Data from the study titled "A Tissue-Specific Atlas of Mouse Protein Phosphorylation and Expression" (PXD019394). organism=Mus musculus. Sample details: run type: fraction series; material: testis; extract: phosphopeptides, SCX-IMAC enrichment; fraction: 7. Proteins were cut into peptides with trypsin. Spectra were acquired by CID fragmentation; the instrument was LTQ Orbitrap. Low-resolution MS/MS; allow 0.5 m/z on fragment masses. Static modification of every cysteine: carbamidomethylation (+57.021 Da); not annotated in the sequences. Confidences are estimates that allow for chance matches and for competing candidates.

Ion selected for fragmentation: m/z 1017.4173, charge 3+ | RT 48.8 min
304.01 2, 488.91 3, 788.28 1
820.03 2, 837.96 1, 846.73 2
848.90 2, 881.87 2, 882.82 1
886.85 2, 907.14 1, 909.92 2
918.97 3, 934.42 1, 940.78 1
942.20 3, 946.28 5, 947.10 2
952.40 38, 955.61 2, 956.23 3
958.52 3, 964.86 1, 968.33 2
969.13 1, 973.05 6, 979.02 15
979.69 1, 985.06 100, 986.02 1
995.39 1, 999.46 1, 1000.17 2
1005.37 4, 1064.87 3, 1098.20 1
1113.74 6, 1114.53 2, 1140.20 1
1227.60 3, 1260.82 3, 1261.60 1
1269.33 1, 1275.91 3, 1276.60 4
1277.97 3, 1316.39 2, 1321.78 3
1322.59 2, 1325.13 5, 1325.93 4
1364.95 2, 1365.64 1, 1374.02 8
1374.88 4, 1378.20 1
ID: AGS[Phospho]ISTLDSLDFARYS[Phospho]DDGNRETDER (prob. 50%) / AGS[Phospho]ISTLDSLDFARYSDDGNRET[Phospho]DER (prob. 15%) / AGS[Phospho]ISTLDSLDFARY[Phospho]SDDGNRETDER (prob. 10%) / AGSIS[Phospho]TLDSLDFARYS[Phospho]DDGNRETDER (prob. 10%)
Positional isomers that this scan does not fully resolve.
Annotated peaks under the best match: 488.91: y8^2 | 848.90: y22-98^3 | 942.20: y24-98^3 | 956.23: y15^2 | 958.52: y8-18 | 985.06: prec-98^3 | 1113.74: y18^2 | 1227.60: y20^2 | 1277.97: y21^2 | 1321.78: y22^2 | 1325.13: b24-98^2 | 1374.02: b24^2